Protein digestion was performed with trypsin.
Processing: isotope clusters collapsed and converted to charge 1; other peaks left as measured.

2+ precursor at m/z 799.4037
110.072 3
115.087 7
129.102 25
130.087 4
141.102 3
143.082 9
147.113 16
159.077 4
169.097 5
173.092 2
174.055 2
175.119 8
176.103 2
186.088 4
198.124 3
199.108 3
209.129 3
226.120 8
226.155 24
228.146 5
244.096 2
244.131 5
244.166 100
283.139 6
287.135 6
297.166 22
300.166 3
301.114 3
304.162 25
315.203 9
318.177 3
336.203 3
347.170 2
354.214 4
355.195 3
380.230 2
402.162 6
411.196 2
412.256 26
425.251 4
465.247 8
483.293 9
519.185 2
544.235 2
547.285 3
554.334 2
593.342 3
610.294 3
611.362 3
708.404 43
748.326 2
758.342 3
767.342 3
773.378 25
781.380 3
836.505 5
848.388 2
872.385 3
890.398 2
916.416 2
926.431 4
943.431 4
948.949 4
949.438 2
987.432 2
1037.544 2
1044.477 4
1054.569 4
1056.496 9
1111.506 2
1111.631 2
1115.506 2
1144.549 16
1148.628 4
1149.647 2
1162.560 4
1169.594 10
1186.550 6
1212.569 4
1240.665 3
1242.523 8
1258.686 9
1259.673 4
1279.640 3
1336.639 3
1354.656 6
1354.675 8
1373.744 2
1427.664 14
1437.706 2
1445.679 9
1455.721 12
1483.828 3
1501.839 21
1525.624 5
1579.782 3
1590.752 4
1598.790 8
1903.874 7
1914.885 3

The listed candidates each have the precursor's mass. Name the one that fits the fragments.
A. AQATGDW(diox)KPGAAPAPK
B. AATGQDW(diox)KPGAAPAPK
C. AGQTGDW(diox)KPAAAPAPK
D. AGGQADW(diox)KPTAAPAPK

Option: B; peptide: AATGQDW(diox)KPGAAPAPK. b and y ions matched: 17 for A, 19 for B, 10 for C and 12 for D.

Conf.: 0.90
What each peak is: y_1 +K 147.11 | y_2 +P 244.17 | y_3 +A 315.20 | y_4 +P 412.26 | y_5 +A 483.29 | y_6 +A 554.33 | y_8 +PG 708.40 | y_9 +K 836.51 | y_10 +W(diox) 1054.57 | y_11 +D 1169.59 | y_13 +GQ 1354.68 | y_14 +T 1455.72 | b_2 +AA 143.08 | b_3 +T 244.13 | b_6 +GQD 544.24 | b_8 +W(diox)K 890.40 | b_10 +PG 1044.48 | b_11 +A 1115.51 | b_12 +A 1186.55 | y_1-H2O 129.10 | y_1-NH3 130.09 | y_2-H2O 226.16 | y_10-NH3 1037.54 | y_12-H2O 1279.64 | y_14-H2O 1437.71 | b_3-H2O 226.12 | b_4-H2O 283.14 | b_5-H2O 411.20 | b_8-H2O 872.39 | b_14-H2O 1336.64 | a_2 115.09 | internal AP-CO 141.10 | internal TG 159.08 | internal AP 169.10 | internal AT 173.09 | internal GQ 186.09 | internal TGQ 287.14 | internal GQD 301.11 | internal W(diox)K 347.17 | internal KPGA 354.21 | internal TGQD 402.16 | internal PGAAPA 465.25 | internal GQDW(diox) 519.19